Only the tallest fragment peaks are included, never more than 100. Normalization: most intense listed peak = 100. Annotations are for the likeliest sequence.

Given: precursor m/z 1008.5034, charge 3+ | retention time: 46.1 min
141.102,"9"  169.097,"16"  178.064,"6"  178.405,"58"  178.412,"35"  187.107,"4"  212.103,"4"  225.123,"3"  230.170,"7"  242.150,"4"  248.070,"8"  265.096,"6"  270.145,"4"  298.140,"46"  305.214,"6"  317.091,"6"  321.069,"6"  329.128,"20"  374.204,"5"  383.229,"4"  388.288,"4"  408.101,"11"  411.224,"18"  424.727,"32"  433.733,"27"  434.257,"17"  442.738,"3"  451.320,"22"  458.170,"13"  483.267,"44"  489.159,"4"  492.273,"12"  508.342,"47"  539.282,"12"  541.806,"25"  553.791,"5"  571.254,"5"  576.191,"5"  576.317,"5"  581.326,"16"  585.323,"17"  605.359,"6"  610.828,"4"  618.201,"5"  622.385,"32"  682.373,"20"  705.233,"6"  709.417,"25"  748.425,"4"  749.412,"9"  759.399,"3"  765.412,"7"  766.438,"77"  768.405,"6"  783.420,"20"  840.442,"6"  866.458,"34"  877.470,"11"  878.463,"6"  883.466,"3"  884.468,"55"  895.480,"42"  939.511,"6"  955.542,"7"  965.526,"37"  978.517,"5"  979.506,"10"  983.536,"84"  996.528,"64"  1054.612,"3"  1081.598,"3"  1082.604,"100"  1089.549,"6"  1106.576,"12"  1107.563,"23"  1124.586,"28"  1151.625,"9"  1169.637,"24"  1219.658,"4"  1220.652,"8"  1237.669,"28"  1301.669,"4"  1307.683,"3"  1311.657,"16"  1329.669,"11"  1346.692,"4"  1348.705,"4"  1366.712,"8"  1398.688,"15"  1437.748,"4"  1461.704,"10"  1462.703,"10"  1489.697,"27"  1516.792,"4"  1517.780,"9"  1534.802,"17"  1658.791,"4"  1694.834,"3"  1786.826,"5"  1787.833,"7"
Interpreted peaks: 451.320 -> y1; 508.342 -> y2; 622.385 -> y3; 709.417 -> y4; 766.438 -> y5; 895.480 -> y6; 996.528 -> y7; 1124.586 -> y8; 1237.669 -> y9; 1366.712 -> y10; 1437.748 -> y11; 1534.802 -> y12; 1694.834 -> y13; 434.257 -> b1; 581.326 -> b2; 682.373 -> b3; 783.420 -> b4; 884.468 -> b5; 983.536 -> b6; 1082.604 -> b7; 1169.637 -> b8; 1329.669 -> b9; 1489.697 -> b10; 1786.826 -> b13; 605.359 -> y3-NH3; 748.425 -> y5-H2O; 749.412 -> y5-NH3; 877.470 -> y6-H2O; 978.517 -> y7-H2O; 979.506 -> y7-NH3; 1106.576 -> y8-H2O; 1107.563 -> y8-NH3; 553.791 -> y8-H2O^2; 1219.658 -> y9-H2O; 1220.652 -> y9-NH3; 610.828 -> y9-NH3^2; 1348.705 -> y10-H2O; 1516.792 -> y12-H2O; 1517.780 -> y12-NH3; 759.399 -> y12-NH3^2; 765.412 -> b4-H2O; 866.458 -> b5-H2O; 965.526 -> b6-H2O; 1151.625 -> b8-H2O; 1311.657 -> b9-H2O; 955.542 -> a6; 1054.612 -> a7; 1301.669 -> a9; 1461.704 -> a10; 141.102 -> int PA-CO; 169.097 -> int PA; 187.107 -> int VS; 242.150 -> int LQ; 248.070 -> int SC[+57.0215]; 298.140 -> int PAE; 321.069 -> int C[+57.0215]C[+57.0215]; 329.128 -> int C[+57.0215]PA; 408.101 -> int SC[+57.0215]C[+57.0215]; 411.224 -> int PAEL; 458.170 -> int C[+57.0215]PAE; 489.159 -> int C[+57.0215]C[+57.0215]PA; 539.282 -> int PAELQ; 305.214 -> tag ion; 1462.703 -> a10 iso1; 1787.833 -> b13 iso1
Peptide matches:
1) [+304.2071]-EFTTTVVSC[+57.0215]C[+57.0215]PAELQTEGSNGK[+304.2071], very strong, 99%
Modified residues: a TMTpro tag on the N-terminus, carbamidomethylation on C9, carbamidomethylation on C10 and a TMTpro tag on K22 | From protein: Alanyl-tRNA editing protein Aarsd1 (AARSD1, Q9BTE6) | Residues: 13-34 | Protein's organism: Homo sapiens | Residues whose order the peaks leave open: none

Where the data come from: The sample was sourced from Homo sapiens. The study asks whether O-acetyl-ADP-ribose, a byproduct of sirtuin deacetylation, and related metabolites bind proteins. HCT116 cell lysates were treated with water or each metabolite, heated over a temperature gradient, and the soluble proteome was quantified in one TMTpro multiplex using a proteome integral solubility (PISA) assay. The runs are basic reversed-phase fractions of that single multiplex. Sample conditions: strain: HCT116; material: cell lysate; extract: soluble fraction after 48-58 °C heat gradient; multiplexed treatments: water control, O-acetyl-ADP-ribose, ADP-ribose, nicotinamide, NAD, AMP (1 mM each). Proteins were cut into peptides with trypsin. Precursors were fragmented using HCD; instrument: Orbitrap Fusion Lumos.